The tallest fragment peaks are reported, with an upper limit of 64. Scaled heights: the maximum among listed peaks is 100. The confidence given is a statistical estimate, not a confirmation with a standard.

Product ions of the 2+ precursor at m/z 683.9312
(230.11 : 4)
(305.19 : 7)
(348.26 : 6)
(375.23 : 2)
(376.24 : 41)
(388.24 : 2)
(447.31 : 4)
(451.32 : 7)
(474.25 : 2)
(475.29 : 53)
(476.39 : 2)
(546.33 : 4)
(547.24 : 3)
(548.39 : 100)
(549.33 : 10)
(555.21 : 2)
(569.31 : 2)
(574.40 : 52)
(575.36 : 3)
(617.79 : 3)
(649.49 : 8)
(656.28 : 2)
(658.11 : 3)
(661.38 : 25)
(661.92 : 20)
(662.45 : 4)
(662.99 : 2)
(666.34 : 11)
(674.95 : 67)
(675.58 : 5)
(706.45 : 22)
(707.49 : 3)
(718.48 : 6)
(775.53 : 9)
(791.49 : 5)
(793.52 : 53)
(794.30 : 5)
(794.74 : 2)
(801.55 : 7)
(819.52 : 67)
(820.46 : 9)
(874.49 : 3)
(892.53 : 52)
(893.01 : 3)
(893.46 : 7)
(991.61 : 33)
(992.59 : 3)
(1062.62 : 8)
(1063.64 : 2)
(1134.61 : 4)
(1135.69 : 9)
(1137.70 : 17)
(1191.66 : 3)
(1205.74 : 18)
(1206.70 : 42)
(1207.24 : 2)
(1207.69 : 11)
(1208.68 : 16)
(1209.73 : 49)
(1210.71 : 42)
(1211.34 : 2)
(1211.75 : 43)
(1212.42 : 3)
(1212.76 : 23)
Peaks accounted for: y2 (548.39), b6 (819.52), prec-H2O 2+ (674.95), y5 (793.52), b2 (475.29), y6 (892.53), b3 (574.40), b1 (376.24), y7 (991.61), b4 (661.38), y4 (706.45), y2 M+1 (549.33), b6 M+1 (820.46), y5-H2O (775.53), y3 (649.49), b6-H2O (801.55), y1 (451.32), a1 (348.26), b5 (718.48), a6 (791.49), a2 (447.31), a3 (546.33), y6-H2O (874.49), y7 M+1 (992.59), y4 M+1 (707.49), b3 M+1 (575.36), b2 M+1 (476.39)
Putative peptide: (tmtpro)-AVVSGTPK(tmtpro) (confidence 99%)
Calculated mass: 1365.8477 Da
Precursor error: +0.1 ppm
Backbone bonds with an ion: 7 of 7
From protein: Large ribosomal subunit protein bL28 (rpmB, A0A291QH45)
Protein's organism: Streptomyces formicae
Measured neutral mass: 1365.848 Da
Stretches of unproven order: none

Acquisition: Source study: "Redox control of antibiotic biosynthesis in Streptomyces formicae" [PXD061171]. Sampled organism(s): Streptomyces formicae. Sample conditions: material: whole-cell biomass; medium: SFM agar; time: 5 days growth. Digestion of the proteins employed trypsin. Recorded with CID fragmentation (instrument: Orbitrap Eclipse). Fragments were measured at unit resolution, so match them within 0.5 m/z.